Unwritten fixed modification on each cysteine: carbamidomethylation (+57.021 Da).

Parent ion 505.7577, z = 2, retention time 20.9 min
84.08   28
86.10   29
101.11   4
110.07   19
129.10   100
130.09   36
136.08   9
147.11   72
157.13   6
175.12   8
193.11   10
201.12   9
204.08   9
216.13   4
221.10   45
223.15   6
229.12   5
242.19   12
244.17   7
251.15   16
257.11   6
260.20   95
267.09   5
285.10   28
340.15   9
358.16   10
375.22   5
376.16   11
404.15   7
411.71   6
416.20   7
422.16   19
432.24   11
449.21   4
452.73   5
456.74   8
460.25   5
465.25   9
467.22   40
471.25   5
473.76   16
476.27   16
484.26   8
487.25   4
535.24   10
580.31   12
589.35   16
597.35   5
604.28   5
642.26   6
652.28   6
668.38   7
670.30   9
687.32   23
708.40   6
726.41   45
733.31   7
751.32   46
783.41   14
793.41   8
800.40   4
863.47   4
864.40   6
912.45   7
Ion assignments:
* 147.11 = y1
* 260.20 = y2
* 375.22 = y3
* 476.27 = y4
* 589.35 = y5
* 726.41 = y6
* 863.47 = y7
* 432.24 = y7++
* 285.10 = b2
* 422.16 = b3
* 535.24 = b4
* 751.32 = b6
* 376.16 = b6++
* 864.40 = b7
* 129.10 = y1-H2O
* 130.09 = y1-NH3
* 242.19 = y2-H2O
* 708.40 = y6-H2O
* 221.10 = b2-CH4SO
* 267.09 = b2-H2O
* 358.16 = b3-CH4SO
* 404.15 = b3-H2O
* 471.25 = b4-CH4SO
* 687.32 = b6-CH4SO
* 733.31 = b6-H2O
* 800.40 = b7-CH4SO
* 257.11 = a2
* 473.76 = prec-CH4SO++
* 201.12 = int DL-CO
* 223.15 = int HL-CO
* 229.12 = int DL
* 251.15 = int HL
* 467.22 = int HLTD
* 84.08 = imm. K-NH3
* 86.10 = imm. L/I
* 101.11 = imm. K
* 110.07 = imm. H
Top hit: M[Oxidation]HHLTDLK [high]
Modifications: oxidation on M1; Molecular formula: C43H71N13O13S; Calculated monoisotopic mass: 1009.5015 Da; Mass error: -0.6 ppm; Intensity explained: 81%; Cleavages seen: 7 of 7; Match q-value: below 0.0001; Observed mass: 1009.501 Da

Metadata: The origin of the sample is Prevotella intermedia ATCC 25611 = DSM 20706. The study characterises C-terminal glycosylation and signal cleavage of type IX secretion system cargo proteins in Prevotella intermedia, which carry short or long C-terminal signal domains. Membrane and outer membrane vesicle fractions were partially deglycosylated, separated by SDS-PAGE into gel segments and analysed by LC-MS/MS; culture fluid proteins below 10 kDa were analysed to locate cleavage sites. Conditions of this sample: strain: ATCC 25611; medium: brain-heart infusion and tryptic soy broth with hemin, vitamin K and cysteine; time: 24 h growth. Proteins were cut into peptides with trypsin. Measured on Orbitrap Fusion Lumos.